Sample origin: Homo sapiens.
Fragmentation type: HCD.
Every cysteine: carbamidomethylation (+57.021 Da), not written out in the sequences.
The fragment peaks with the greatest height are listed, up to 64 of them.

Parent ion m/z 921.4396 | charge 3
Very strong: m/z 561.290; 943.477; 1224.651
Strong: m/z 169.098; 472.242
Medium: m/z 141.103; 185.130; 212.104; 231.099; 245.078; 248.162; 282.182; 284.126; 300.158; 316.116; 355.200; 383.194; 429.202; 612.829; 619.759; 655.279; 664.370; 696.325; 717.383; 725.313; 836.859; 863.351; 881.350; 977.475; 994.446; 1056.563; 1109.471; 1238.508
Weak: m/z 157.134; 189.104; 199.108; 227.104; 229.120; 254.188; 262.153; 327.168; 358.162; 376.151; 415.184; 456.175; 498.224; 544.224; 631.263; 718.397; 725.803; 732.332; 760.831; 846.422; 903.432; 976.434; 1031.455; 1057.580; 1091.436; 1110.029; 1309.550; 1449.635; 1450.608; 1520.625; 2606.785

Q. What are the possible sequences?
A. LADEDSSYLDEAASAPAIPEGVPTDTK [99%]

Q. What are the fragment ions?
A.
248.162 y2
561.290 y5
717.383 y7
846.422 y8
943.477 y9
472.242 y9++
1056.563 y10
1224.651 y12
612.829 y12++
1110.029 y22++
185.130 b2
300.158 b3
429.202 b4
544.224 b5
631.263 b6
881.350 b8
994.446 b9
1109.471 b10
1238.508 b11
1309.550 b12
863.351 b8-H2O
976.434 b9-H2O
1520.625 b15-H2O
157.134 a2
141.103 AP-CO internal
169.098 AP internal
199.108 PT internal
227.104 PE internal
229.120 LD internal
245.078 DE internal
282.182 PAI internal
284.126 PEG internal
316.116 ADE internal
327.168 ASAP internal
355.200 GVPT internal
358.162 LDE internal
383.194 PEGV internal
415.184 PTDT internal

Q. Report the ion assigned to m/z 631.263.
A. The peak at m/z 631.263 comes from b6, that is, the first 6 residues (LADEDS), charge 1+.

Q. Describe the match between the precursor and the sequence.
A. The error is +5.5 ppm, given a calculated m/z of 921.4345.